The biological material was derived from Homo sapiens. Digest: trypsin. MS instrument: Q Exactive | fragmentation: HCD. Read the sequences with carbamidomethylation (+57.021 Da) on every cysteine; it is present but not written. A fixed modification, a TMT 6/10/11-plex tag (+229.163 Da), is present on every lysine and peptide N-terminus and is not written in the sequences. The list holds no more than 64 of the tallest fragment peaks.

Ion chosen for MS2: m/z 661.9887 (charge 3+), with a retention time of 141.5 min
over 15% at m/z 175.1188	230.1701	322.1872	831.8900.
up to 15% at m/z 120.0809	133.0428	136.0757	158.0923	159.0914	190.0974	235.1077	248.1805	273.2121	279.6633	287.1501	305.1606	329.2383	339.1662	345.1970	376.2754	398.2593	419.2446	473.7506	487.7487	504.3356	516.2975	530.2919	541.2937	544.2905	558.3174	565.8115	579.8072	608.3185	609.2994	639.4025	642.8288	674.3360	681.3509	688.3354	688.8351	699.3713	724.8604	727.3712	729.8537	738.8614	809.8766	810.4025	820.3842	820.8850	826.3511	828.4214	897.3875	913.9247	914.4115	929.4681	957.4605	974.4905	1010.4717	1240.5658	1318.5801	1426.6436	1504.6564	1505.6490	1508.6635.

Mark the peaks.
120.0809 Imm-F, 133.0428 Imm-C(cam), 158.0923 y1-NH3, 159.0914 Imm-W, 175.1188 y1, 230.1701 cleaved tag, 279.6633 b3(2+), 305.1606 y2-NH3, 322.1872 y2, 345.1970 b1, 487.7487 b6(2+), 541.2937 b3-NH3, 544.2905 b7(2+), 558.3174 b3, 579.8072 b8(2+), 608.3185 b9(2+), 609.2994 y5, 688.3354 b10(2+), 688.8351 b10(2+) 13C, 727.3712 b4-NH3, 729.8537 b11-H2O(2+), 738.8614 b11(2+), 820.3842 y14(2+), 820.8850 y14(2+) 13C, 826.3511 y7, 828.4214 b5-NH3, 831.8900 b13(2+), 897.3875 y8, 957.4605 b6-NH3, 974.4905 b6, 1010.4717 y9, 1240.5658 y11, 1426.6436 y12

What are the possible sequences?
  DGRWTELAGCTADFR (prob. 0.99)

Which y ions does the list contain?
y1, y2, y5, y7, y8, y9, y11, y12 and y14.